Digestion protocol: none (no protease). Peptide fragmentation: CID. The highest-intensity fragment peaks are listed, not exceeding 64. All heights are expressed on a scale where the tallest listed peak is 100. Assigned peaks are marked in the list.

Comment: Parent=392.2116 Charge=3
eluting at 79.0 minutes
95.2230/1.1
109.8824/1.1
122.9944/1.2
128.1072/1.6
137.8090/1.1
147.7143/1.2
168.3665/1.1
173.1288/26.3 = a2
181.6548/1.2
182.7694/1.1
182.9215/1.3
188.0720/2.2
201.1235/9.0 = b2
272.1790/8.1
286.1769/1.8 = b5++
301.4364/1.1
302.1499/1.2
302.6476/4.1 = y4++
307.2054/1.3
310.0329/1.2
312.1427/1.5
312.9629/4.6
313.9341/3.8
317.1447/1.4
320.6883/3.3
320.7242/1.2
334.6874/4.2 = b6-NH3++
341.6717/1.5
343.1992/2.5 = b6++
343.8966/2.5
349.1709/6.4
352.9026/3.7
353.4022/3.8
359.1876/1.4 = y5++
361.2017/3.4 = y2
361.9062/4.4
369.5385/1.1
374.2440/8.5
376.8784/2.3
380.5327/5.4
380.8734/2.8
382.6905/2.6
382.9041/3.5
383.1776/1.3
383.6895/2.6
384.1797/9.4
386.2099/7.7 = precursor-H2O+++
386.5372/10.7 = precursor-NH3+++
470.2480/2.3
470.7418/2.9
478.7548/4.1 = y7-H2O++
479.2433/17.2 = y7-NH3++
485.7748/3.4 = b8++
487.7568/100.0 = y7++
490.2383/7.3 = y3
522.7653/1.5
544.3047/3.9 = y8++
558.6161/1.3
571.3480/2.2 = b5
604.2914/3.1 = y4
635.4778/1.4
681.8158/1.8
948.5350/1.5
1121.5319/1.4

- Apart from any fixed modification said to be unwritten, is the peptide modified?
  No, none.

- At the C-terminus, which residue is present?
  Residue: tryptophan (W).

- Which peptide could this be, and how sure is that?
  SIKELNERW - almost certain, 99%

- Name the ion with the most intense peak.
  At m/z 487.7568 the ion is y7++, which denotes the last 7 residues (KELNERW), charge 2+.

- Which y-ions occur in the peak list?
  y2, y3, y4, y5, y7 and y8.

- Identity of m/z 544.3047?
  Ion y8++ is the peak at m/z 544.3047: the last 8 residues (IKELNERW), charge 2+.